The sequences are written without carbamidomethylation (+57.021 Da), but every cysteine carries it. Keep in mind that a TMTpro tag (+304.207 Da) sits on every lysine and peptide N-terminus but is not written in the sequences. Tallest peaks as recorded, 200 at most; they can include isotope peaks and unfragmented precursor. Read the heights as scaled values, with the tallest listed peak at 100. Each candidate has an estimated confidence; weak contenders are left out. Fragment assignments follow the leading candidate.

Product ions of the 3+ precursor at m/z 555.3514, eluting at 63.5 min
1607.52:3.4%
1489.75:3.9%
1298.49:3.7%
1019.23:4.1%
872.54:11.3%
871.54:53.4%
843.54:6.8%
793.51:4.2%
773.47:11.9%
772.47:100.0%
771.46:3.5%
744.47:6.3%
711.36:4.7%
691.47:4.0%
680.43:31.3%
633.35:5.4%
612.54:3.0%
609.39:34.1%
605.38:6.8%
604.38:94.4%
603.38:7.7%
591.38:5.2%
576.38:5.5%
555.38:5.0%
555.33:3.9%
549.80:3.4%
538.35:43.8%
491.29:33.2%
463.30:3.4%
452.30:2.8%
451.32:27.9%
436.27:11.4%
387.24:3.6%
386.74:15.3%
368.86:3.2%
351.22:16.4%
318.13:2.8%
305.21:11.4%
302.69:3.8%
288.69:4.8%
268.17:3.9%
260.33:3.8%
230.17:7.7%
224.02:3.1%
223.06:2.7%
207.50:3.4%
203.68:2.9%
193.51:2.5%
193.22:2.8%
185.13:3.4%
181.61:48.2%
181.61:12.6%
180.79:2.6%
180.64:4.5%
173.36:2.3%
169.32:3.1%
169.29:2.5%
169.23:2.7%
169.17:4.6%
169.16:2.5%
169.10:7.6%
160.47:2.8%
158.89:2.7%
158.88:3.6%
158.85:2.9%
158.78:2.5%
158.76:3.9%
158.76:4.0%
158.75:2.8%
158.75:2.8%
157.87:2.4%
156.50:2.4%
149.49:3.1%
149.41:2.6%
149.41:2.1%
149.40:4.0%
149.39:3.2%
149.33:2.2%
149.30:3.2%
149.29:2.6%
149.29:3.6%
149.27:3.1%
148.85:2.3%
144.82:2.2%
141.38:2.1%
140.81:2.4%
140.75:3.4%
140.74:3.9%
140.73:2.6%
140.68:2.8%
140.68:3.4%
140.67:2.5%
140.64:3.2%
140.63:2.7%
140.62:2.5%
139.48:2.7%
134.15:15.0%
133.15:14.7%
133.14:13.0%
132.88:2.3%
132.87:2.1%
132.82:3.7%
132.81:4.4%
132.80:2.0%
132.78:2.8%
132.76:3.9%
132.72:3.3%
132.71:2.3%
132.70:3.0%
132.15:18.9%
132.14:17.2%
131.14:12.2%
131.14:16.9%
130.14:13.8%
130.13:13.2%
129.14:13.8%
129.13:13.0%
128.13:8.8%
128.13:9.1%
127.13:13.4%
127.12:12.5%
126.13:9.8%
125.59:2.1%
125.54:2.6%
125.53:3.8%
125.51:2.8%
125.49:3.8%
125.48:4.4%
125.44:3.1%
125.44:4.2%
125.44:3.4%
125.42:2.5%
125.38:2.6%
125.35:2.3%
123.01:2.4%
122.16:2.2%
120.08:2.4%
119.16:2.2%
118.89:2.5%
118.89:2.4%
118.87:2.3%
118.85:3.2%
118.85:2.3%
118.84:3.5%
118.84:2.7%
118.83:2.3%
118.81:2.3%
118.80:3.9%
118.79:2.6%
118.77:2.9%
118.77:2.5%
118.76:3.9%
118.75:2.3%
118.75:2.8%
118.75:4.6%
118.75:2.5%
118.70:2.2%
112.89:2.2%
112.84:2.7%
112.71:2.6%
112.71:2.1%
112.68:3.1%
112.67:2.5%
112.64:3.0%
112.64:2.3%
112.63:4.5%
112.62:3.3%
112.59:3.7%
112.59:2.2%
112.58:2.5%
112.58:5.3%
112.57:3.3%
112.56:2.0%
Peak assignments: 451.32 is y1 | 538.35 is y2 | 609.39 is y3 | 680.43 is y4 | 793.51 is y5 | 491.29 is b1 | 604.38 is b2 | 772.47 is b4 | 871.54 is b5 | 591.38 is y3-H2O | 463.30 is a1 | 576.38 is a2 | 744.47 is a4 | 843.54 is a5 | 169.10 is int(PA) | 185.13 is int(IA) | 268.17 is int(PAV) | 305.21 is whole tag | 126.13 is reporter | 127.12 is reporter | 127.13 is reporter | 128.13 is reporter | 128.13 is reporter | 129.13 is reporter | 129.14 is reporter | 130.13 is reporter | 130.14 is reporter | 131.14 is reporter | 131.14 is reporter | 132.14 is reporter | 132.15 is reporter | 133.14 is reporter | 133.15 is reporter | 134.15 is reporter | 605.38 is b2 isotope | 773.47 is b4 isotope | 872.54 is b5 isotope
First choice: WLPAVIAASK
Conf.: almost certain
Mods: only the fixed ones; Molecular formula: C67[13C]14H132N14[15N]4O18; Calculated mass: 1663.0318 Da; Explained intensity: 58%; Backbone bonds with an ion: 8 of 9; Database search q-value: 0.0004; Taxon: Homo sapiens; Residues whose order the peaks leave open: P3-A4

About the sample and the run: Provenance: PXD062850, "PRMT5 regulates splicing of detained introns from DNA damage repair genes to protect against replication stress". The biological material was derived from Homo sapiens. Conditions of this sample: material: Merkel cell carcinoma cells. enzyme=trypsin. Data were collected with HCD fragmentation on Orbitrap Eclipse.